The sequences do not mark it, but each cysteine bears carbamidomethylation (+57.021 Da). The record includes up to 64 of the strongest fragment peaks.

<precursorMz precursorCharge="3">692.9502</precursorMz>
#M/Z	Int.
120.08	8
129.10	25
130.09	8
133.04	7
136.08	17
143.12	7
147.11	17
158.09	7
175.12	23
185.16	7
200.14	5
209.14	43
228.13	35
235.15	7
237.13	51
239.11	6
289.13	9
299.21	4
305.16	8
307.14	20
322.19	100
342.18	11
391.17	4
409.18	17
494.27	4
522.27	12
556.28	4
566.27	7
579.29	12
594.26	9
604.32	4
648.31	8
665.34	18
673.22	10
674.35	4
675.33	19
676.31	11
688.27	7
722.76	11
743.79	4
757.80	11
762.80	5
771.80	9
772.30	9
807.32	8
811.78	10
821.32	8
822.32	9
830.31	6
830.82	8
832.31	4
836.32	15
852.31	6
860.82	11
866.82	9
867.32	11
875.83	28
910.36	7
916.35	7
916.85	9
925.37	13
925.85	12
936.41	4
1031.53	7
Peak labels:
- 129.10: y1-H2O+
- 130.09: y1-NH3+
- 133.04: imm C(cam)
- 147.11: y1+
- 200.14: a3+
- 228.13: b3+
- 289.13: y2-H2O+
- 307.14: y2+
- 688.27: y11++
- 743.79: y12-NH3++
- 807.32: y6+
- 832.31: y13++
- 836.32: b15++
- 866.82: y14-H2O++
- 867.32: y14-NH3++
- 875.83: y14++
- 916.35: y15-H2O++
- 916.85: y15-NH3++
- 925.37: y15++
What it could be:
#1 GGLVSCQPSHCSPHEVCK with a calcium ion in place of two protons (+37.947 Da) (unlocalised), probability 0.40
Neutral mass: 2075.829 Da

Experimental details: Biological source: Mus musculus. Sample conditions: material: prostate; treatment: untreated; time: 8 weeks. Digestion of the proteins employed trypsin. Spectra were recorded on Q Exactive using HCD fragmentation.